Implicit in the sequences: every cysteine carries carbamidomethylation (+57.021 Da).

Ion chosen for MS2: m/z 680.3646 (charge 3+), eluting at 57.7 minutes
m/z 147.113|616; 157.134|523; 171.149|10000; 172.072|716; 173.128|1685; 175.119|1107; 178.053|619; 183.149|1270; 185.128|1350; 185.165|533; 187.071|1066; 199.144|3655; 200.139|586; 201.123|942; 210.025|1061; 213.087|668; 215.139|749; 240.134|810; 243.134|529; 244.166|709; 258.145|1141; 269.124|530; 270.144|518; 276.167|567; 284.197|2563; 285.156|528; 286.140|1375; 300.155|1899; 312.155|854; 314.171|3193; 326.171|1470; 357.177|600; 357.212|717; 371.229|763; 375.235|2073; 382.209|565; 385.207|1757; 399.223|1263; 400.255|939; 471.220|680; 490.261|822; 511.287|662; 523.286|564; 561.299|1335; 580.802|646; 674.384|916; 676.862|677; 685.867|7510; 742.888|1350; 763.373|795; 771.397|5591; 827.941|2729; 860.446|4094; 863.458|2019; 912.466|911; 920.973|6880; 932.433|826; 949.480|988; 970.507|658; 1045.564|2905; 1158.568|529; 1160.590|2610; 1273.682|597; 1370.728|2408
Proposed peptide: VVDALGNPIDGKGELADVTR - very strong, 99%
Elemental formula: C87H147N25O31 | Precursor error: +1.2 ppm | Matched intensity: 83% | Backbone bonds with an ion: 17 of 19 | From protein: ATP synthase subunit alpha (PLOB_00007049, A0ABN8QLY9) | Location: 150-169
Fragment assignments: 171.15: a2+ | 685.87: y13++ | 920.97: y18++ | 771.40: y15++ | 860.45: y8+ | 199.14: b2+ | 314.17: b3+ | 1045.56: y10+ | 827.94: y16++ | 1160.59: y11+ | 1370.73: y13+ | 375.24: y3+ | 863.46: y17++ | 300.16: int DAL | 385.21: b4+ | 173.13: int VT-CO | 326.17: int PID | 286.14: int VDA | 185.13: int AL | 742.89: y14++ | 561.30: y5+ | 399.22: int VDAL | 175.12: y1+ | 187.07: int DA | 201.12: int VT | 674.38: y6+ | 912.47: y18-NH3++ | 490.26: y4+ | 215.14: int EL-CO | 357.21: a4+ | 172.07: int GN | 676.86: y13-H2O++ | 511.29: int PIDGK | 970.51: y19++ | 580.80: y11++ | 357.18: int DALG | 1273.68: y12+ | 276.17: y2+ | 382.21: int LGNP | 523.29: y10++ | 269.12: int GNP | 243.13: int EL | 285.16: int LGN | 157.13: int AL-CO

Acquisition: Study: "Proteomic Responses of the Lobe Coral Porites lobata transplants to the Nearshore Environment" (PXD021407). The sample material stems from Porites lobata. Recorded for this sample: material: coral fragment; extract: host S9 post-mitochondrial protein fraction, tryptic digest. The proteins were cleaved with trypsin. Acquisition details: instrument Q Exactive, fragmentation HCD.